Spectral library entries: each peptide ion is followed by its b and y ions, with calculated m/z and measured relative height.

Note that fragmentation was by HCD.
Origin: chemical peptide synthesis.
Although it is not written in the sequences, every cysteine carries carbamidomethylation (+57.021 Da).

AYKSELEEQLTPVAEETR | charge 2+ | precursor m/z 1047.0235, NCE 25
#1 276.167:13% = y2
#2 405.209:5% = y3
#3 450.235:5% = b4
#4 534.252:15% = y4
#5 579.277:15% = b5
#6 605.289:18% = y5
#7 692.361:22% = b6
#8 801.410:100% = y7
#9 821.404:20% = b7
#10 902.458:59% = y8
#11 929.973:31% = y16^2
#12 950.447:7% = b8
#13 1015.542:38% = y9
#14 1078.505:16% = b9
#15 1143.600:27% = y10
#16 1191.589:30% = b10
#17 1272.643:36% = y11
#18 1292.637:49% = b11
#19 1401.686:26% = y12
#20 1488.758:7% = b13
#21 1514.770:21% = y13
#22 1559.795:5% = b14
#23 1643.812:12% = y14
#24 1730.844:17% = y15

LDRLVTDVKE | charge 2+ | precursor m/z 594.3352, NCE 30
#1 148.060:3% = y1
#2 276.155:29% = y2
#3 375.224:26% = y3
#4 385.219:2% = b3
#5 407.227:6% = b7^2
#6 480.280:4% = y8^2
#7 520.809:4% = b9^2
#8 591.298:2% = y5
#9 597.372:6% = b5
#10 698.420:3% = b6
#11 813.446:100% = b7
#12 912.515:67% = b8
#13 1040.610:3% = b9

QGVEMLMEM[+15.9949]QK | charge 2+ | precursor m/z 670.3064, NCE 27
#1 147.113:15% = y1
#2 186.087:24% = b2
#3 275.171:10% = y2
#4 285.156:44% = b3
#5 414.198:12% = b4
#6 422.207:27% = y3
#7 545.239:7% = b5
#8 551.249:44% = y4
#9 658.323:5% = b6
#10 682.290:100% = y5
#11 795.374:78% = y6
#12 926.414:61% = y7
#13 1055.457:56% = y8
#14 1154.525:15% = y9
#15 1211.547:10% = y10

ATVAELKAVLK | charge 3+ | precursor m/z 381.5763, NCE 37
#1 147.113:97% = y1
#2 173.092:100% = b2
#3 260.197:57% = y2
#4 272.160:13% = b3
#5 279.702:3% = y5^2
#6 336.244:11% = y6^2
#7 343.198:2% = b4
#8 359.265:26% = y3
#9 400.766:4% = y7^2
#10 430.302:74% = y4
#11 436.284:28% = y8^2
#12 442.266:48% = b9^2
#13 485.818:2% = y9^2
#14 558.397:51% = y5
#15 671.481:48% = y6
#16 713.419:5% = b7
#17 800.524:22% = y7
#18 871.561:32% = y8
#19 970.630:2% = y9

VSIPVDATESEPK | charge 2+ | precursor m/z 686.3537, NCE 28
#1 187.108:9% = b2
#2 244.166:9% = y2
#3 300.192:1% = b3
#4 460.240:4% = y4
#5 536.761:100% = y10^2
#6 589.283:2% = y5
#7 593.304:13% = y11^2
#8 690.330:4% = y6
#9 761.368:6% = y7
#10 876.395:24% = y8
#11 975.463:8% = y9
#12 1072.516:76% = y10
#13 1185.600:2% = y11
#14 1272.632:2% = y12

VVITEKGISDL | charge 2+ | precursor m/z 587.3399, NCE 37
#1 132.102:25% = y1
#2 199.144:100% = b2
#3 247.129:13% = y2
#4 312.228:5% = b3
#5 334.161:7% = y3
#6 413.276:2% = b4
#7 504.266:4% = y5
#8 542.318:1% = b5
#9 632.361:41% = y6
#10 670.413:1% = b6
#11 727.435:10% = b7
#12 761.404:21% = y7
#13 840.519:2% = b8
#14 862.452:54% = y8
#15 927.551:1% = b9
#16 975.536:42% = y9
#17 1042.578:2% = b10
#18 1074.604:4% = y10

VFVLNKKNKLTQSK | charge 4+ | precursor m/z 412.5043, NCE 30
#1 147.113:23% = y1
#2 234.145:10% = y2
#3 247.144:25% = b2
#4 362.203:3% = y3
#5 409.740:3% = y7^2
#6 429.271:2% = b11^3
#7 434.602:20% = y11^3
#8 459.297:3% = b4
#9 463.251:16% = y4
#10 467.624:44% = y12^3
#11 473.788:4% = y8^2
#12 516.647:37% = y13^3
#13 537.835:11% = y9^2
#14 576.335:13% = y5
#15 594.857:45% = y10^2
#16 643.403:12% = b11^2
#17 651.399:100% = y11^2
#18 700.933:15% = y12^2
#19 701.434:13% = b6
#20 704.430:3% = y6
#21 818.473:8% = y7
#22 946.568:7% = y8

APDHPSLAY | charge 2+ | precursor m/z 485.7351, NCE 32
#1 169.097:2% = b2
#2 182.081:100% = y1
#3 253.118:21% = y2
#4 284.124:1% = b3
#5 303.138:5% = b6^2
#6 359.680:7% = b7^2
#7 395.198:1% = b8^2
#8 421.183:20% = b4
#9 518.236:2% = b5
#10 550.287:3% = y5
#11 605.268:11% = b6
#12 718.352:36% = b7
#13 789.389:25% = b8
#14 802.373:1% = y7
#15 899.426:2% = y8

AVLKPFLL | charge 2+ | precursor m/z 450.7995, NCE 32
#1 132.102:65% = y1
#2 171.113:50% = b2
#3 245.186:20% = y2
#4 284.197:9% = b3
#5 392.254:5% = y3
#6 412.292:4% = b4
#7 489.307:100% = y4
#8 509.345:5% = b5
#9 617.402:28% = y5
#10 656.413:43% = b6
#11 730.486:31% = y6
#12 769.497:13% = b7

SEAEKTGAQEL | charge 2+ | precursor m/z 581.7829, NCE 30
#1 132.102:57% = y1
#2 217.082:100% = b2
#3 261.145:19% = y2
#4 288.119:21% = b3
#5 389.203:8% = y3
#6 417.162:9% = b4
#7 451.714:9% = b9^2
#8 516.236:11% = b10^2
#9 618.309:7% = y6
#10 646.304:8% = b6
#11 746.404:27% = y7
#12 774.363:20% = b8
#13 875.447:26% = y8
#14 902.421:41% = b9
#15 946.484:68% = y9
#16 1031.464:13% = b10

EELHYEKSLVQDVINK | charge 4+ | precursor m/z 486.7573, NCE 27
#1 147.113:19% = y1
#2 187.624:3% = y3^2
#3 237.158:5% = y4^2
#4 259.092:3% = b2
#5 261.156:51% = y2
#6 294.671:2% = y5^2
#7 358.701:8% = y6^2
#8 374.240:100% = y3
#9 464.777:2% = y8^2
#10 473.308:35% = y4
#11 524.951:5% = y13^3
#12 562.646:10% = y14^3
#13 572.340:1% = y10^2
#14 588.335:89% = y5
#15 605.660:5% = y15^3
#16 614.814:19% = b10^2
#17 716.394:16% = y6
#18 718.393:5% = y12^2
#19 736.357:12% = b12^2
#20 785.891:2% = b13^2
#21 801.341:4% = b6